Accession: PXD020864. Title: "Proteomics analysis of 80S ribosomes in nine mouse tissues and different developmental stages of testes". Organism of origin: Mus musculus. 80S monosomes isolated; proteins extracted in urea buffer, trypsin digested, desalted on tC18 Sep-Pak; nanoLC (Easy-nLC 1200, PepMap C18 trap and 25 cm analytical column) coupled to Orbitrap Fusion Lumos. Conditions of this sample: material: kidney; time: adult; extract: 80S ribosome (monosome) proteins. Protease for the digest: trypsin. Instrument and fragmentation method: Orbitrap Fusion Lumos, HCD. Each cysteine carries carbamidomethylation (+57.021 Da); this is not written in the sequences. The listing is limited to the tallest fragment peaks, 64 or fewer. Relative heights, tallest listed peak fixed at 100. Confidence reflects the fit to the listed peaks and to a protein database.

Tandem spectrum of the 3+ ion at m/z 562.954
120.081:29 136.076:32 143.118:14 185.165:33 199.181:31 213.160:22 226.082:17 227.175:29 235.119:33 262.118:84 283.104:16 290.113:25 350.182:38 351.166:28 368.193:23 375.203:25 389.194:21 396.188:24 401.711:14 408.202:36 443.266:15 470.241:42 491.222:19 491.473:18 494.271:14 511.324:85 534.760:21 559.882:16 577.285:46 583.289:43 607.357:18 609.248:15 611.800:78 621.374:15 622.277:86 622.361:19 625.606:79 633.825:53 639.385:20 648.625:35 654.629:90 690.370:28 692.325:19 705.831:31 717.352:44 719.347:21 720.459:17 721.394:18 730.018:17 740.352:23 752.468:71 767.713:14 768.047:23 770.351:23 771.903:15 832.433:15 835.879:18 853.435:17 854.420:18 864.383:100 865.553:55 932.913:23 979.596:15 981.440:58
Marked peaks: Imm-Y 136.076, b2-H2O 290.113, y10++ 577.285, y11++ 633.825, y12++ 690.370, y6 717.352, y13++ 771.903, y7 854.420
Peptide: (carb)-TYIIGELHPDDRSK (possible)
Precursor neutral mass: 1685.840 Da